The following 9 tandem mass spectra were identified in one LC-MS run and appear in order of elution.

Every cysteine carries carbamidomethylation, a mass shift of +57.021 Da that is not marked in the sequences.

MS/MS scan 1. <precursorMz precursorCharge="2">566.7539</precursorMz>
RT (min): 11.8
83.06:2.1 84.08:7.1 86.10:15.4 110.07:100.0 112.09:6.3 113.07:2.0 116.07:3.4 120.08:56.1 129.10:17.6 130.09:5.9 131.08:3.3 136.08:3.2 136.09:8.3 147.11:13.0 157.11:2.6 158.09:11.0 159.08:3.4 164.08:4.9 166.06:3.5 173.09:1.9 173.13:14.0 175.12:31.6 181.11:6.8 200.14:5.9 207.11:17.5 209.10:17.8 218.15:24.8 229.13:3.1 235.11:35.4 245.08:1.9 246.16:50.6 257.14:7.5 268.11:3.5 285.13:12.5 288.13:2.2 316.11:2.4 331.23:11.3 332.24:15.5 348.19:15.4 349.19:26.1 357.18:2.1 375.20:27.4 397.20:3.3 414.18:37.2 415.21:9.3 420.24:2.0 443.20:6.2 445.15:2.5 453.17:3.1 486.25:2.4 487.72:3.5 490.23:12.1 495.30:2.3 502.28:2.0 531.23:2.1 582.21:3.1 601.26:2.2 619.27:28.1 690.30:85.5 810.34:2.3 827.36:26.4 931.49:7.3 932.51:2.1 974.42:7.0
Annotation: 175.12 [y1]; 246.16 [y2]; 375.20 [y3]; 490.23 [y4]; 619.27 [y5]; 690.30 [y6]; 827.36 [y7]; 414.18 [y7++]; 974.42 [y8]; 487.72 [y8++]; 531.23 [y9++]; 159.08 [b2]; 443.20 [b4]; 157.11 [y1-H2O]; 158.09 [y1-NH3]; 229.13 [y2-NH3]; 357.18 [y3-H2O]; 601.26 [y5-H2O]; 810.34 [y7-NH3]; 288.13 [b3-H2O]; 131.08 [a2]; 415.21 [a4]; 181.11 [internal-HA-CO]; 207.11 [internal-SF-CO]; 209.10 [internal-HA]; 235.11 [internal-SF]; 245.08 [internal-ED]; 257.14 [internal-FH-CO]; 285.13 [internal-FH]; 316.11 [internal-AED]; 445.15 [internal-AEDE]; 453.17 [internal-HAED]; 110.07 [imm(H)]; 112.09 [imm(R-NH3)]; 120.08 [imm(F)]
Candidate sequences:
1) ASFHAEDEAR (very high, 99%)

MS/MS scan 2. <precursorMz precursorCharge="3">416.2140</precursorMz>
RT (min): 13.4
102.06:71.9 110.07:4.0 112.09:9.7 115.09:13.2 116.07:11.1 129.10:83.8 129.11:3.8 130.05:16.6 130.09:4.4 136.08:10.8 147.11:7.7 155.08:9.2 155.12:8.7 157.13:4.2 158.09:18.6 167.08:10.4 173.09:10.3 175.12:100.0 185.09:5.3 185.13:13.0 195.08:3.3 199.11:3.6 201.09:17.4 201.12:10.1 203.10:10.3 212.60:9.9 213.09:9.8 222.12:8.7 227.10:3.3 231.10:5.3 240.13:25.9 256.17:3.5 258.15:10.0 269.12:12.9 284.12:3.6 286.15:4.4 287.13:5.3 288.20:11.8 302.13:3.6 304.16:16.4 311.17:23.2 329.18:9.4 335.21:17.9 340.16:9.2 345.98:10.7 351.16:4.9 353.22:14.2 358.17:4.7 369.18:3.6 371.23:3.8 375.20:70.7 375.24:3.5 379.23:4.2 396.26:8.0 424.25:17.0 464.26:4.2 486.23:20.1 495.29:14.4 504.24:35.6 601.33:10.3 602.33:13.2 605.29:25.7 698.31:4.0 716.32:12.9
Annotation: 175.12 [y1]; 304.16 [y2]; 375.20 [y3]; 504.24 [y4]; 605.29 [y5]; 258.15 [b2]; 371.23 [b3]; 158.09 [y1-NH3]; 286.15 [y2-H2O]; 287.13 [y2-NH3]; 358.17 [y3-NH3]; 486.23 [y4-H2O]; 716.32 [y6-H2O]; 240.13 [b2-H2O]; 353.22 [b3-H2O]; 424.25 [b4-H2O]; 495.29 [b5-H2O]; 102.06 [a1]; 157.13 [internal-LA-CO]; 173.09 [internal-AE-CO]; 185.13 [internal-LA]; 201.09 [internal-AE]; 203.10 [internal-ET-CO]; 213.09 [internal-ET-H2O]; 231.10 [internal-ET]; 256.17 [internal-LAA]; 284.12 [internal-AET-H2O]; 302.13 [internal-AET]; 112.09 [imm(R-NH3)]; 129.11 [imm(R)]
Candidate sequences:
1) EKLAAETEAER (very high, 99%)

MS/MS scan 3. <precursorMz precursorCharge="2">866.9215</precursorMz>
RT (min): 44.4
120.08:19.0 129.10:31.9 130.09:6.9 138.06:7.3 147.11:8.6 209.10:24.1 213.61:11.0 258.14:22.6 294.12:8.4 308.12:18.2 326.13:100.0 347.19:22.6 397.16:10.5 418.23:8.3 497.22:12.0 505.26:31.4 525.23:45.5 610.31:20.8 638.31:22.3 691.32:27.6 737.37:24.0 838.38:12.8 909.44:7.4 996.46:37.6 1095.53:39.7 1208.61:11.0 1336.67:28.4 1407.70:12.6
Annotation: 147.11 [y1]; 347.19 [y3]; 418.23 [y4]; 505.26 [y5]; 691.32 [y7]; 838.38 [y8]; 909.44 [y9]; 996.46 [y10]; 1095.53 [y11]; 1208.61 [y12]; 1336.67 [y14]; 1407.70 [y15]; 326.13 [b3]; 397.16 [b4]; 525.23 [b6]; 638.31 [b7]; 737.37 [b8]; 129.10 [y1-H2O]; 130.09 [y1-NH3]; 258.14 [y2-H2O]; 308.12 [b3-H2O]; 497.22 [a6]; 610.31 [a7]; 209.10 [internal-HA]; 120.08 [imm(F)]
Candidate sequences:
1) MGHAGAIVSAFGESAAEK (very high, 99%)

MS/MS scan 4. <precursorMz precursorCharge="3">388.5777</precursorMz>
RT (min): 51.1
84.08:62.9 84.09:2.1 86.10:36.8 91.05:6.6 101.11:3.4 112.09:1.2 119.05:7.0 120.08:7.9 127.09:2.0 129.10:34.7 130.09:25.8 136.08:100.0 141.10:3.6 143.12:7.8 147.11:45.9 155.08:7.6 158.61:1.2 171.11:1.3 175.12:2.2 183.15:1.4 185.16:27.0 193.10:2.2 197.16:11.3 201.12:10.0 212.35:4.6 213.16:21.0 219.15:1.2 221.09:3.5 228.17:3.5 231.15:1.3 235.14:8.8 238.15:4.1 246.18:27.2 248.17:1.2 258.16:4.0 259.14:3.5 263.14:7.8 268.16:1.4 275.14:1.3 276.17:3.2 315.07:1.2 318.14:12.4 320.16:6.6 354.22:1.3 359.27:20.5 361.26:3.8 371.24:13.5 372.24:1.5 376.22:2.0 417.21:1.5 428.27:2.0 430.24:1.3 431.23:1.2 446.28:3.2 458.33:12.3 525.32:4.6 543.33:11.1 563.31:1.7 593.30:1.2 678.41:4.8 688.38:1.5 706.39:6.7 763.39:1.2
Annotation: 147.11 [y1]; 246.18 [y2]; 359.27 [y3]; 458.33 [y4]; 276.17 [b2]; 543.33 [b5]; 706.39 [b6]; 129.10 [y1-H2O]; 130.09 [y1-NH3]; 228.17 [y2-H2O]; 258.16 [b2-H2O]; 259.14 [b2-NH3]; 371.24 [b3-H2O]; 235.14 [b4-NH3++]; 525.32 [b5-H2O]; 688.38 [b6-H2O]; 101.11 [a1]; 248.17 [a2]; 361.26 [a3]; 127.09 [internal-PG-CO]; 155.08 [internal-PG]; 185.16 [internal-VL-CO]; 193.10 [internal-GY-CO]; 213.16 [internal-VL]; 221.09 [internal-GY]; 263.14 [internal-YV]; 268.16 [internal-LPG]; 318.14 [internal-PGY]; 320.16 [internal-GYV]; 376.22 [internal-YVL]; 417.21 [internal-PGYV]; 431.23 [internal-LPGY]; 84.08 [imm(K-NH3)]; 86.10 [imm(L/I)]; 120.08 [imm(F)]; 136.08 [imm(Y)]
Candidate sequences:
1) KFLPGYVLVK (very high, 99%)

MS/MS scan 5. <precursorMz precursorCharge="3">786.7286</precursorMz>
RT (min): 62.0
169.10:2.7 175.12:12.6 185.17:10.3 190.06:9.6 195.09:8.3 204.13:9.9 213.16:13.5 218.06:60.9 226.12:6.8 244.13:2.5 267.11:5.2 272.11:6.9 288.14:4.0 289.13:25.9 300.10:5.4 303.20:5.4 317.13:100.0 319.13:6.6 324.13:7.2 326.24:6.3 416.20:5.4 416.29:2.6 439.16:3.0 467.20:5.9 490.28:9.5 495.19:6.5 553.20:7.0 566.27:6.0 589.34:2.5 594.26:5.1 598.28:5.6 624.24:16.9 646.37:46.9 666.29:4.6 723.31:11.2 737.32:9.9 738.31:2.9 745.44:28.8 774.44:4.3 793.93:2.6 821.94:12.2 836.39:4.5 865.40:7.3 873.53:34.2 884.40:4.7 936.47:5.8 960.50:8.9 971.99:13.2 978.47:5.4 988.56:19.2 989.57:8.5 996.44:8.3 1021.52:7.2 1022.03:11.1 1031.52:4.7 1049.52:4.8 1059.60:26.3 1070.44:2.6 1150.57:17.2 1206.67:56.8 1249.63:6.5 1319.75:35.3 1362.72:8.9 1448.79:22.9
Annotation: 175.12 [y1]; 490.28 [y4]; 589.34 [y5]; 646.37 [y6]; 745.44 [y7]; 873.53 [y8]; 988.56 [y9]; 1059.60 [y10]; 1206.67 [y11]; 1319.75 [y12]; 1448.79 [y13]; 821.94 [y15++]; 936.47 [y17++]; 971.99 [y18++]; 1021.52 [y19++]; 218.06 [b2]; 317.13 [b3]; 416.20 [b4]; 190.06 [a2]; 289.13 [a3]; 195.09 [internal-GH]; 244.13 [internal-DK]; 267.11 [internal-HE]; 288.14 [internal-GVM]; 324.13 [internal-GHE]; 439.16 [internal-DGHE]; 1022.03 [y19++ M+1]
Candidate sequences:
1) CGVVANDGHEIFADKVGVMLAR (very high, 99%)

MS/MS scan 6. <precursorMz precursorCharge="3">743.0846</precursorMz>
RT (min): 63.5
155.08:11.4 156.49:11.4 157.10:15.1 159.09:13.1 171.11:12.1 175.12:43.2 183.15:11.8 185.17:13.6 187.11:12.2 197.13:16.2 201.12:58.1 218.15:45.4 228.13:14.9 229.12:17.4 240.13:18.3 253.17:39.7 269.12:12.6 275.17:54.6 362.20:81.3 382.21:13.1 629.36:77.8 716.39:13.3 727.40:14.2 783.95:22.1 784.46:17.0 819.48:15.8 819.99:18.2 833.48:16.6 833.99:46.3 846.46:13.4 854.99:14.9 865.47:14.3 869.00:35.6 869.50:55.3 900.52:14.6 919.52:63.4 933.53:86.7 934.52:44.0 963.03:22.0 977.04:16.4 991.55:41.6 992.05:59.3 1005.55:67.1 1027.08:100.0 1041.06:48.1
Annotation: 218.15 [y2]; 275.17 [y3]; 362.20 [y4]; 865.47 [y18++]; 727.40 [b14++]; 783.95 [b15++]; 833.48 [b16++]; 869.00 [b17++]; 933.53 [b18++]; 977.04 [b19++]; 1005.55 [b20++]; 1041.06 [b21++]; 201.12 [y2-NH3]; 253.17 [b2-NH3]; 382.21 [b3-NH3]; 171.11 [internal-IG]; 187.11 [internal-SV]; 229.12 [internal-EV]; 869.50 [b17++ M+1]
Candidate sequences:
1) IREVIGSGGSVIREIVAESGAK (high, 90%)

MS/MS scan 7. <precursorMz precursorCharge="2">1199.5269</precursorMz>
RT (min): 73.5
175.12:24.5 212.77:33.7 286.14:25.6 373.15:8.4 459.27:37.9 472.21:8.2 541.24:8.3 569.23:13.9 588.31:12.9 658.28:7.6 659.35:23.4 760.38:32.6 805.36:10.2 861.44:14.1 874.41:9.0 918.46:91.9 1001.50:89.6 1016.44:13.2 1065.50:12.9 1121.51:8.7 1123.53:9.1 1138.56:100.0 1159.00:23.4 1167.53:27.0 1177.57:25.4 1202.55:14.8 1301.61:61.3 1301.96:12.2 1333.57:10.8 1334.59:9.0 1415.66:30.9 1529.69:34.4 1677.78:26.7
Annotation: 175.12 [y1]; 459.27 [y4]; 588.31 [y5]; 659.35 [y6]; 760.38 [y7]; 861.44 [y8]; 918.46 [y9]; 1065.50 [y10]; 1202.55 [y11]; 286.14 [b3]; 472.21 [b4]; 658.28 [b6]; 805.36 [b7]; 1333.57 [b11]; 1001.50 [y10-CH4SO]; 1138.56 [y11-CH4SO]; 1301.61 [y12-CH4SO]; 1415.66 [y13-CH4SO]; 569.23 [b5-H2O]; 1167.53 [precursor-CH4SO++]; 373.15 [internal-WDA]
Candidate sequences:
1) DGLWDAFNNYHM[+15.9949]GTTAENVAR (very high, 99%)

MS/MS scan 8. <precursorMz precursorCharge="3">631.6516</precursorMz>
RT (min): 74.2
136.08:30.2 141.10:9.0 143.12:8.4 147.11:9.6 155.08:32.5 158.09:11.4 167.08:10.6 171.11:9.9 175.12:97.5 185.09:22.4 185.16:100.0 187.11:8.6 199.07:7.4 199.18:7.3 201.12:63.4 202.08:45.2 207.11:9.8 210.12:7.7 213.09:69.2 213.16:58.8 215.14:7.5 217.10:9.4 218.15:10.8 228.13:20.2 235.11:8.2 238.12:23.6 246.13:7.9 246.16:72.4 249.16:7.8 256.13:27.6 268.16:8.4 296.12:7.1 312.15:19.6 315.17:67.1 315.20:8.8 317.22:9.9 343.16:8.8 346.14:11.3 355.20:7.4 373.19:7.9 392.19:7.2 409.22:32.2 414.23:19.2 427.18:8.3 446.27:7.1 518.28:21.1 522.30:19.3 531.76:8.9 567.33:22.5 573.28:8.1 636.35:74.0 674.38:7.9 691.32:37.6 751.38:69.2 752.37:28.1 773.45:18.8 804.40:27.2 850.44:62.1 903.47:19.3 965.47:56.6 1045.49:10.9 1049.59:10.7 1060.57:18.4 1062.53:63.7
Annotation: 175.12 [y1]; 246.16 [y2]; 409.22 [y3]; 522.30 [y4]; 636.35 [y5]; 751.38 [y6]; 850.44 [y7]; 965.47 [y8]; 1062.53 [y9]; 531.76 [y9++]; 213.16 [b2]; 158.09 [y1-NH3]; 392.19 [y3-NH3]; 1045.49 [y9-NH3]; 573.28 [y10-H2O++]; 185.16 [a2]; 155.08 [internal-PG]; 185.09 [internal-PD-CO]; 207.11 [internal-FS-CO]; 213.09 [internal-PD]; 217.10 [internal-FS-H2O]; 228.13 [internal-NL]; 235.11 [internal-FS]; 238.12 [internal-PGT-H2O]; 256.13 [internal-PGT]; 312.15 [internal-PDV]; 343.16 [internal-DNL]; 427.18 [internal-PDVD]; 136.08 [imm(Y)]
Candidate sequences:
1) LVFSEPGTPDVDNLYAR (very high, 99%)

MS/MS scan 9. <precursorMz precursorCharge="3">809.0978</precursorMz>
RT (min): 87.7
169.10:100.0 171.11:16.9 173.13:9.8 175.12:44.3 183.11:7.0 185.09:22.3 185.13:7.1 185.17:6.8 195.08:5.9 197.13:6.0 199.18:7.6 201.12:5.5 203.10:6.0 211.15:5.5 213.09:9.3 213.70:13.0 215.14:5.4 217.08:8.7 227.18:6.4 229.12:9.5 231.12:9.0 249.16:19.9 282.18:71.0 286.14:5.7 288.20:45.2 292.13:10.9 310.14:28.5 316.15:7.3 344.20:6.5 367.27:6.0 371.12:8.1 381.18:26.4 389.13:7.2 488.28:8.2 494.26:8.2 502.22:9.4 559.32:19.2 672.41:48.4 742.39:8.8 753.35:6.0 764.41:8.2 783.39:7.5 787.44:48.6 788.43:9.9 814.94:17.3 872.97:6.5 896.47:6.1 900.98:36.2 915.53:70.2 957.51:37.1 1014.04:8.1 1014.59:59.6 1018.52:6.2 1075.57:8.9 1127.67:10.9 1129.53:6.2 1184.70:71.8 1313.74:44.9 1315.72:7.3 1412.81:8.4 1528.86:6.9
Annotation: 175.12 [y1]; 288.20 [y2]; 488.28 [y4]; 559.32 [y5]; 672.41 [y6]; 787.44 [y7]; 915.53 [y8]; 1014.59 [y9]; 1127.67 [y10]; 1184.70 [y11]; 1412.81 [y13]; 764.41 [y14++]; 814.94 [y15++]; 900.98 [y17++]; 957.51 [y18++]; 1014.04 [y19++]; 213.09 [b2-H2O]; 310.14 [b3-H2O]; 381.18 [b4-H2O]; 494.26 [b5-H2O]; 203.10 [a2]; 169.10 [internal-PA]; 171.11 [internal-LG]; 185.13 [internal-AL]; 199.18 [internal-LL-CO]; 201.12 [internal-DI-CO]; 217.08 [internal-DT]; 227.18 [internal-LL]; 229.12 [internal-DI]; 282.18 [internal-PAL]; 286.14 [internal-LGD]; 389.13 [internal-GDTD]
Candidate sequences:
1) ETPALLGDTDIDGLVKDLAAELR (very high, 99%)

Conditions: This sample is of Hyphomicrobium sp. MC8b origin. Recorded for this sample: strain: MC8b; material: cells; medium: mineral minimal medium; time: exponential phase; genome: PRJEB40967. Digestion protease: trypsin. Instrument = Q Exactive HF.